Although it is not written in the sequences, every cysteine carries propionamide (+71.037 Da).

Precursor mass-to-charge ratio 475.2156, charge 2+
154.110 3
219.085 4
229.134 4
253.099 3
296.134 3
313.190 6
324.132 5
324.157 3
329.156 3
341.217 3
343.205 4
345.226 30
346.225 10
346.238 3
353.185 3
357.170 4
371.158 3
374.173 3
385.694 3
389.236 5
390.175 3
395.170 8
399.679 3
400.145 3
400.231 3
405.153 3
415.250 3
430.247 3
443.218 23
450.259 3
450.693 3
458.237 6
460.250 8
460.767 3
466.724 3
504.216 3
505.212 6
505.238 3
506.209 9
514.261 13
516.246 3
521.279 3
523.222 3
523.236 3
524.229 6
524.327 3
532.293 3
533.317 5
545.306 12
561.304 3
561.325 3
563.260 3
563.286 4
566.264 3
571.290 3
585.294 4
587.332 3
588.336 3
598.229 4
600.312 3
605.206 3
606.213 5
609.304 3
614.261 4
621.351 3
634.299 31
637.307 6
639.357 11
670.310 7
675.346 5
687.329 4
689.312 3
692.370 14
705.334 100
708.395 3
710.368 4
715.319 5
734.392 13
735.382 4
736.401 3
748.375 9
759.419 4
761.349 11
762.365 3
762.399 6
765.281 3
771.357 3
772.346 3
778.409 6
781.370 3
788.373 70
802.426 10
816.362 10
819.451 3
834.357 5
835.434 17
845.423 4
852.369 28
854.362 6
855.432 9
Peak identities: 705.33 = y6; 788.37 = y7-CH4SO; 634.30 = y5; 345.23 = y3; 852.37 = y7; 443.22 = precursor-CH4SO^2; 460.25 = y4; 834.36 = y7-H2O; 598.23 = b6-CH4SO; 687.33 = y6-H2O; 605.21 = b5
Proposed peptide: PM[+15.9949]ACDGLR
Match confidence: confident
Other possibilities: none
Mass error: +1.0 ppm | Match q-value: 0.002 | Precursor neutral mass: 948.417 Da | Termini: one end was not made by the enzyme | Residues the ladder does not order: G6-R8

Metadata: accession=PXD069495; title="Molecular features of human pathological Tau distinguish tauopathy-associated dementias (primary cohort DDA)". Sample: Homo sapiens. Sample details: material: cerebral cortex; clinical group: chronic traumatic encephalopathy; extract: sarkosyl-insoluble fraction. The digesting enzyme was trypsin. The instrument used was timsTOF Pro.